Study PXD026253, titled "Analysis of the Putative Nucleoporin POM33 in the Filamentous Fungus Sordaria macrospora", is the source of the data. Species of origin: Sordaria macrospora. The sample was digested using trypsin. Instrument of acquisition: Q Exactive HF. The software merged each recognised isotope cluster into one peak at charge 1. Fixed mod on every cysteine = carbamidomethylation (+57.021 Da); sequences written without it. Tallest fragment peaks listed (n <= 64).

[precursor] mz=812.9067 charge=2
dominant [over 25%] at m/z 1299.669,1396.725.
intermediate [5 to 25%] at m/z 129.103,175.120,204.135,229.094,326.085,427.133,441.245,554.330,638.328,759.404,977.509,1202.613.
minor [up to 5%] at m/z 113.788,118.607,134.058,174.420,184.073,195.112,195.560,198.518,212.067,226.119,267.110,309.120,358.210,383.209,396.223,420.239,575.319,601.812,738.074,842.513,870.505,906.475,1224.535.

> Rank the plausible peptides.
NNPPPQAFPSAGGSVGK (confidence 99%)

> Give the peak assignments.
y1-18 at 129.103, int. PP at 195.112, y2 at 204.135, b2-17 at 212.067, int. PQ at 226.119, b2 at 229.094, b3-17 at 309.120, y7 at 575.319, y13(2+) at 601.812, int. PPPQAF at 638.328, y9 at 759.404, y10 at 906.475, y11 at 977.509, y13 at 1202.613, y14 at 1299.669, y15 at 1396.725

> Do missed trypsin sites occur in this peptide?
The peptide contains none.

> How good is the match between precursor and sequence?
Compared with the calculated m/z (812.9075), the error amounts to -1.0 ppm.

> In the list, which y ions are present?
y2, y7, y9, y10, y11, y13, y14 and y15.

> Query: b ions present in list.
b2.